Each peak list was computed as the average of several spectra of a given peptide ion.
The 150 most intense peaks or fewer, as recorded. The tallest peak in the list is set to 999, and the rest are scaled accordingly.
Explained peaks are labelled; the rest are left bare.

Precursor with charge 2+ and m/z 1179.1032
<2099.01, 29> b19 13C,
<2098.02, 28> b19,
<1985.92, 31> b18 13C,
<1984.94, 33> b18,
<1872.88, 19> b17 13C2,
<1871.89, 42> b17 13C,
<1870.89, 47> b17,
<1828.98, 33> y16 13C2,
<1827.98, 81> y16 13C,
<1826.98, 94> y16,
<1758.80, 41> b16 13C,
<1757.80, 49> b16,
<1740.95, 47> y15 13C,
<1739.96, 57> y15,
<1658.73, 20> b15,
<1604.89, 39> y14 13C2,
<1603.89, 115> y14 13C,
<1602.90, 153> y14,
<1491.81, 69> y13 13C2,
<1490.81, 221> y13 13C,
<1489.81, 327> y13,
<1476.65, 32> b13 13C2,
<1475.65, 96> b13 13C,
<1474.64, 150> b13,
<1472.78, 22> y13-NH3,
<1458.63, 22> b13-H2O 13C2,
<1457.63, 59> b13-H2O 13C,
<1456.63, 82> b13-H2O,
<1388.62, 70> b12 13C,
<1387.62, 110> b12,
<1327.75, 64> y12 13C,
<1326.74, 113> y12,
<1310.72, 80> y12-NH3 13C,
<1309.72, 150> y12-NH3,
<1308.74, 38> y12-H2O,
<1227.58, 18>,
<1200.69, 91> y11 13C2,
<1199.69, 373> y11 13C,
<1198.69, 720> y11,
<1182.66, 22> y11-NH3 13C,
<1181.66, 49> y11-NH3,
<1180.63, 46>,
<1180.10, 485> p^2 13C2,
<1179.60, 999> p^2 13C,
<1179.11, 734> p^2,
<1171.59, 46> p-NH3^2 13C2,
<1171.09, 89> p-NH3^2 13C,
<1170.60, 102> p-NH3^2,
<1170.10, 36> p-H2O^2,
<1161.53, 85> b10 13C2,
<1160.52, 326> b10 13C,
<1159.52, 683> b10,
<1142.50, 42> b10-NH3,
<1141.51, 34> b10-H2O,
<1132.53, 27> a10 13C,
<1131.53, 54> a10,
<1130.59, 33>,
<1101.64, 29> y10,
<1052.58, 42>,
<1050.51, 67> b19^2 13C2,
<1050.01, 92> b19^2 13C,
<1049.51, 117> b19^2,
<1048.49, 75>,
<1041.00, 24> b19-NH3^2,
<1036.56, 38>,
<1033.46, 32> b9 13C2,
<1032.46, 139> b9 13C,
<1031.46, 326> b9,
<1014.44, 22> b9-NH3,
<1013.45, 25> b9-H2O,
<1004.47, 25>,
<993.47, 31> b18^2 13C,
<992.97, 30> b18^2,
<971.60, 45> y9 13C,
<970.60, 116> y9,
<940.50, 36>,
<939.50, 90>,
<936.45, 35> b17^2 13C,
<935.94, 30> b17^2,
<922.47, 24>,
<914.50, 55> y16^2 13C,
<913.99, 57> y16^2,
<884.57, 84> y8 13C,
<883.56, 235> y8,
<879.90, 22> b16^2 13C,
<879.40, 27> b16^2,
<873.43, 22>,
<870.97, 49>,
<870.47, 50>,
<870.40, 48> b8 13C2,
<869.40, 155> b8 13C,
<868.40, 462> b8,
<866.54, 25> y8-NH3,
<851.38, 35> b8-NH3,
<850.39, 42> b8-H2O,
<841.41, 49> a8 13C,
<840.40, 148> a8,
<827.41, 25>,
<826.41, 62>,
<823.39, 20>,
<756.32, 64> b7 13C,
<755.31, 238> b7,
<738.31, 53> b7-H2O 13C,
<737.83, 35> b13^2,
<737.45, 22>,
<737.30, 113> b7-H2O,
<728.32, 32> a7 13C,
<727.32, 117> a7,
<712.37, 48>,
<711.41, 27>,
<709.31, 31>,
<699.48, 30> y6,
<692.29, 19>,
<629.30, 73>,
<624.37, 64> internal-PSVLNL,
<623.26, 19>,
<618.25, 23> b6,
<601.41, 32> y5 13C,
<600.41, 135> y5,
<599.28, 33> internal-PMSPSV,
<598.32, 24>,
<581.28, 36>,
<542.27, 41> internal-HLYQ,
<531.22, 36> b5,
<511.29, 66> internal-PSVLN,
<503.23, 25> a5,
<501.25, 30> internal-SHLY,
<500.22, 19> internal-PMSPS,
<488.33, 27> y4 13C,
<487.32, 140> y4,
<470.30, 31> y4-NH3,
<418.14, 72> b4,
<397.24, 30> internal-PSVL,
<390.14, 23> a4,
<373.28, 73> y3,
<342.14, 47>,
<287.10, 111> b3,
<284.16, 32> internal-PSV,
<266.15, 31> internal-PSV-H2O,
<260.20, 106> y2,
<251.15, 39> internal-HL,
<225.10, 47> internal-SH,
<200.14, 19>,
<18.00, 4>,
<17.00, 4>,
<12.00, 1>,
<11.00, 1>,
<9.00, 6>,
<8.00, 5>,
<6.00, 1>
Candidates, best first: {"GNDMISHLYQPMSPSVLNLIK": "99%"}
Monoisotopic mass: 2356.1919 Da
Intensity explained: 92%
Cleavages seen: 16 of 20
Residues the ladder does not order: G1-D3, P14-S15, I20-K21

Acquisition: Sample source (organism): Escherichia coli. Dissociation method: HCD.